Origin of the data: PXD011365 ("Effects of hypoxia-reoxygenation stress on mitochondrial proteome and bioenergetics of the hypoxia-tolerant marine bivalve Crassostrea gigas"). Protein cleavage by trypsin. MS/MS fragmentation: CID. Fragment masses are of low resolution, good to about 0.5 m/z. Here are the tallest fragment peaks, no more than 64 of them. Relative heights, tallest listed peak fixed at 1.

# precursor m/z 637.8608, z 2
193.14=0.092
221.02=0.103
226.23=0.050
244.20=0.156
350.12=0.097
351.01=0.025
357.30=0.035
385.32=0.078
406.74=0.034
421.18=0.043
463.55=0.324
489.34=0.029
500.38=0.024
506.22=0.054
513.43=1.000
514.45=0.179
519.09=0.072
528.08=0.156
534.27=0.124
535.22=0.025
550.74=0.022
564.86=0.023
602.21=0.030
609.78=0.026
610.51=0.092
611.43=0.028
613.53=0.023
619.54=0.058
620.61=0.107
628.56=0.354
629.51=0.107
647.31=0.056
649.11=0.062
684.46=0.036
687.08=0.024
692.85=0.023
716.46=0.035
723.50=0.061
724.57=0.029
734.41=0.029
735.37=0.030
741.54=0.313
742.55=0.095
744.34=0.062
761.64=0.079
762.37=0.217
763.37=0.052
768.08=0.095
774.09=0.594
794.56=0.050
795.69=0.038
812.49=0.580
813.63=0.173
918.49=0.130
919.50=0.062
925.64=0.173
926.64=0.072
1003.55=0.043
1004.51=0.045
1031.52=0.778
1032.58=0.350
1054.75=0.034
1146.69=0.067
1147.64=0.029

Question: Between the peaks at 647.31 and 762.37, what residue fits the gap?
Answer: Peak-to-peak difference 115.06; matches aspartate (D), residue mass 115.03.

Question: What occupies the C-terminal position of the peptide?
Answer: Lysine [K].

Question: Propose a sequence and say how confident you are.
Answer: GYEIALDRLPK, probability 0.99

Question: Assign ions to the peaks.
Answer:
a2 193.14
b2 221.02
y2-H2O 226.23
y2 244.20
b3 350.12
b3 iso1 351.01
y3 357.30
y7++ 406.74
y8++ 463.55
y4 513.43
y4 iso1 514.45
y9++ 528.08
b5 534.27
b5 iso1 535.22
b6 647.31
y6-H2O 723.50
y6-H2O iso1 724.57
a7 734.41
y6 741.54
y6 iso1 742.55
b7-H2O 744.34
b7 762.37
b7 iso1 763.37
y7-H2O 794.56
y7 812.49
y7 iso1 813.63
b8 918.49
b8 iso1 919.50
y8 925.64
y8 iso1 926.64
a9 1003.55
b9 1031.52
b9 iso1 1032.58
y9 1054.75

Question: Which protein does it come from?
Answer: Saccharopine dehydrogenase (NAD(+), L-glutamate-forming) (A0A8W8LL21), residues 248 to 258 (shared; other genes: 1).

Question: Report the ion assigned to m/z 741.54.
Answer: You are looking at y6 at m/z 741.54, which corresponds to the last 6 residues (LDRLPK), charge 1+.

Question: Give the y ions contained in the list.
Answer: y2, y3, y4, y6, y7, y8 and y9.

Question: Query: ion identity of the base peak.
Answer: You are looking at y4 at m/z 513.43, which corresponds to the last 4 residues (RLPK), charge 1+.